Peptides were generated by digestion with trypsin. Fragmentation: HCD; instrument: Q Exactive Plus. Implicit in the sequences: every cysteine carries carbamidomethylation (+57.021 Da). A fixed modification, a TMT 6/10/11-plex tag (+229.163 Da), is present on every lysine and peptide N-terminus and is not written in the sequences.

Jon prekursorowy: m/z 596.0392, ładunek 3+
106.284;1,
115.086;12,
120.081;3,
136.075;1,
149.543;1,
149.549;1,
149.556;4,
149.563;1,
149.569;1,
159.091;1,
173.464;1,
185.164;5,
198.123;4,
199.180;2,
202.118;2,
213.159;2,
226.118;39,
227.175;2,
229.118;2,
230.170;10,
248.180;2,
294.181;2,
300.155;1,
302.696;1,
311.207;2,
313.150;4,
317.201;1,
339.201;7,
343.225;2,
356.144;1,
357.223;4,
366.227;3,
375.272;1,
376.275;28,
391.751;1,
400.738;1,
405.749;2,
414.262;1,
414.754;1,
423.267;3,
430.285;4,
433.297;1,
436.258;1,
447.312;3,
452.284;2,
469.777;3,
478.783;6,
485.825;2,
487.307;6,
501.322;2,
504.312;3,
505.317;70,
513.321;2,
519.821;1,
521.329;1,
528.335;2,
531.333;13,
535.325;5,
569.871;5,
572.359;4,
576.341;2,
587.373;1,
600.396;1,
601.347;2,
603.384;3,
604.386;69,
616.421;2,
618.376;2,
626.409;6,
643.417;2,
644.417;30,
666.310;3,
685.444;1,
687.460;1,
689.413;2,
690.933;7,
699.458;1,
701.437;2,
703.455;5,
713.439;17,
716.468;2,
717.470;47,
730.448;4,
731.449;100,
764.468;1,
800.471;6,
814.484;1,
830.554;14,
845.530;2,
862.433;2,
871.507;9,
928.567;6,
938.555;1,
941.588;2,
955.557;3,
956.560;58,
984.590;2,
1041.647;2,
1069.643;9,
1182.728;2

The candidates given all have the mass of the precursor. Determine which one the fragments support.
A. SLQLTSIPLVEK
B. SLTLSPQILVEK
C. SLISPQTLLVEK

SLTLSPQILVEK, labeled B. b and y ion matches: 9 for A, 15 for B and 11 for C.

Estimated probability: 0.99
Fragment matches: {"b5": 731.449, "y2": 505.317, "y3": 604.386, "b7": 956.560, "y4": 717.470, "internal PQ": 226.118, "b4": 644.417, "y1": 376.275, "b5-H2O": 713.439, "y5": 830.554, "b3": 531.333, "whole tag": 230.170, "b8": 1069.643, "internal PQI": 339.201, "y2-H2O": 487.307, "a7": 928.567, "b4-H2O": 626.409, "internal LV-CO": 185.164, "a5": 703.455, "b2": 430.285, "internal SPQ": 313.150, "internal PQ-CO": 198.123, "internal IL": 227.175, "internal IL-CO": 199.180, "a4": 616.421, "internal PQIL": 452.284, "y3-NH3^2+": 294.181, "b3-H2O": 513.321, "internal LV": 213.159, "y6-NH3": 941.588, "b9": 1182.728, "internal VE": 229.118, "a8": 1041.647, "y7^2+": 528.335, "y7-NH3^2+": 519.821, "b1": 317.201, "y3^2+": 302.696, "y4-H2O": 699.458, "b7-H2O": 938.555}